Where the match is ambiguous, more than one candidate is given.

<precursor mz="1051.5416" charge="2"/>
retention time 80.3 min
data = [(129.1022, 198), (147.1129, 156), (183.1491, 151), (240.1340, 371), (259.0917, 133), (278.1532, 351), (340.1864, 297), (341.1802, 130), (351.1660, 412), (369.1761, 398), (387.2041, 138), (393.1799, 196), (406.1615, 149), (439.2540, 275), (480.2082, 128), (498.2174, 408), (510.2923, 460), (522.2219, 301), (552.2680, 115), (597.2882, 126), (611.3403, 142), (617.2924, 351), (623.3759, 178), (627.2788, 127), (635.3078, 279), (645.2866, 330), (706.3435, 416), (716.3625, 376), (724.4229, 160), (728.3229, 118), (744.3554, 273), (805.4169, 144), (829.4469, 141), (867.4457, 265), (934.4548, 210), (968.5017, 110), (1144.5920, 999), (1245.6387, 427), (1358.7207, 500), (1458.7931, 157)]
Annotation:
m/z 147.1129: y1 +K
m/z 278.1532: y2 +M
m/z 393.1799: y3 +D
m/z 522.2219: y4 +E
m/z 635.3078: y5 +I
m/z 706.3435: y6 +A
m/z 805.4169: y7 +V
m/z 934.4548: y8 +E
m/z 1144.5920: y10 +PI
m/z 1245.6387: y11 +T
m/z 1358.7207: y12 +L
m/z 240.1340: b2 +[-17.0265]-QK
m/z 369.1761: b3 +E
m/z 498.2174: b4 +E
m/z 645.2866: b5 +F
m/z 744.3554: b6 +V
m/z 129.1022: y1-H2O
m/z 617.2924: y5-H2O
m/z 351.1660: b3-H2O
m/z 480.2082: b4-H2O
m/z 627.2788: b5-H2O
m/z 341.1802: a3
m/z 716.3625: a6
m/z 259.0917: int EE
m/z 340.1864: int PIE
m/z 406.1615: int EEF
m/z 439.2540: int PIEV
m/z 510.2923: int PIEVA
m/z 623.3759: int PIEVAI
Possible identities:
* [-17.0265]-QKEEFVLTPIEVAIEDMK - confident, 99%
Theoretical neutral mass: 2101.0653 Da | Precursor error: +1.6 ppm | Bond coverage: 15 of 17 | Neutral mass: 2101.069 Da

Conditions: Sample organism: Homo sapiens. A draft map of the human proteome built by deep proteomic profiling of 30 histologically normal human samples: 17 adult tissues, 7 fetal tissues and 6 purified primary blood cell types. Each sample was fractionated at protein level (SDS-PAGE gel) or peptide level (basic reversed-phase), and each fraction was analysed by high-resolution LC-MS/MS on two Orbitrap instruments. Experimental condition: clinical group: histologically normal; time: adult; material: monocytes; extract: basic reversed-phase peptide fractionation; method: basic reversed-phase fractionation, LTQ Orbitrap Elite; fraction: 12. Fragmentation = HCD.